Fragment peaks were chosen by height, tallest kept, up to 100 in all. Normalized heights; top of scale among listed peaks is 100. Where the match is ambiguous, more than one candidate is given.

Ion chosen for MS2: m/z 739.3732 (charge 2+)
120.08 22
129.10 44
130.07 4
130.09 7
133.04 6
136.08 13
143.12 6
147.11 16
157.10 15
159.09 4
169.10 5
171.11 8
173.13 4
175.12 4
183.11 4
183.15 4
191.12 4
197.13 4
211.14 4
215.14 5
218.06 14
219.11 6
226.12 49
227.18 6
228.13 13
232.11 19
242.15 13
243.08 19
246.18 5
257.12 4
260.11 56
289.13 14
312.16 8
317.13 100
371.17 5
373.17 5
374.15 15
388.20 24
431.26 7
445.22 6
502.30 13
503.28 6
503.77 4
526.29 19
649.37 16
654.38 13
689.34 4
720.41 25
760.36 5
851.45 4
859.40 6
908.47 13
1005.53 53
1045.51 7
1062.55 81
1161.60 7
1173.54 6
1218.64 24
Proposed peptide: VC[Carbamidomethyl]GVGPGMAFANAVK
Assignment confidence: 0.99
PTMs: carbamidomethylation on C2
Molecular formula: C64H104N18O18S2
Calculated monoisotopic mass: 1476.7217 Da
Mass error: +6.8 ppm
Intensity explained: 70%
Bonds covered: 12 of 14
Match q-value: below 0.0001
Measured neutral mass: 1476.732 Da
Fragment ions: 120.08 (immonium F) | 129.10 (y1-18) | 130.09 (y1-17) | 133.04 (immonium C(cam)) | 143.12 (int(AV-28)) | 147.11 (y1) | 157.10 (int(GV)) | 171.11 (int(AV)) | 191.12 (int(AF-28)) | 218.06 (int(C[Carbamidomethyl]G)) | 219.11 (int(AF)) | 232.11 (a2) | 246.18 (y2) | 257.12 (int(ANA)) | 260.11 (b2) | 289.13 (a3) | 317.13 (b3) | 374.15 (int(C[Carbamidomethyl]GVG)) | 431.26 (y4) | 502.30 (y5) | 649.37 (y6) | 720.41 (y7) | 851.45 (y8) | 908.47 (y9) | 1005.53 (y10) | 1045.51 (y11-17) | 1062.55 (y11) | 1161.60 (y12) | 1218.64 (y13)

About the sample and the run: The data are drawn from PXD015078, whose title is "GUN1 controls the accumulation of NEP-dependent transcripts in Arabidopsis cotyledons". Taxonomy: Arabidopsis thaliana. Protease used: trypsin. Instrument used: Q Exactive.